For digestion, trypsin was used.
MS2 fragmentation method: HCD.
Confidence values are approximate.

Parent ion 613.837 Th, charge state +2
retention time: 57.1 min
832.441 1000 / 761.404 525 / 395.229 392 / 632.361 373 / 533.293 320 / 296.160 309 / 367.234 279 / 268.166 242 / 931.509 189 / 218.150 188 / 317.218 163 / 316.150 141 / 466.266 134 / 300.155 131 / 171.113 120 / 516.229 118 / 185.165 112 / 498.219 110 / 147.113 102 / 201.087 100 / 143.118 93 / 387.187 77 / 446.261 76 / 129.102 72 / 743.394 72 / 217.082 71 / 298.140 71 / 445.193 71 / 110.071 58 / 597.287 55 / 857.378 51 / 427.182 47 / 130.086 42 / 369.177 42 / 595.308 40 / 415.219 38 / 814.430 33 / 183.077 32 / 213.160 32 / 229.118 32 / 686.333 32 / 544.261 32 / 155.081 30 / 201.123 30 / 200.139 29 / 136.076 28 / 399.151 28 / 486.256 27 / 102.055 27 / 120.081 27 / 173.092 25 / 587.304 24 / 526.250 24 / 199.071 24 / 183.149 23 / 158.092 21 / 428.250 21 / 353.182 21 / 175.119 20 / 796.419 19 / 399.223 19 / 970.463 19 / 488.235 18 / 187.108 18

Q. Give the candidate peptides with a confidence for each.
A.
1. [-17.0265]-QAIVAEVSEVAK - 0.99

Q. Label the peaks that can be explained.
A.
immonium E	102.055
y1-18	129.102
y1-17	130.086
int VA-28	143.118
y1	147.113
a2	155.081
int VA	171.113
int AE-28	173.092
b2	183.077
int IV-28	185.165
int VS	187.108
int SE-18	199.071
y2-18	200.139
int AE	201.087
y2-17	201.123
int IV	213.160
int SE	217.082
y2	218.150
int EV	229.118
a3	268.166
b3	296.160
int EVS-18	298.140
int VAE	300.155
int EVS	316.150
y3	317.218
a4	367.234
int AEVS	387.187
b4	395.229
int VAEV	399.223
int VSEV	415.219
y4-18	428.250
int EVSE	445.193
y4	446.261
b5	466.266
y5	533.293
b6	595.308
y6	632.361
y7-18	743.394
y7	761.404
y8-18	814.430
y8	832.441
y9	931.509

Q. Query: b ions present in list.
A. b2, b3, b4, b5 and b6.

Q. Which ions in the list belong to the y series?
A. y1, y2, y3, y4, y5, y6, y7, y8 and y9.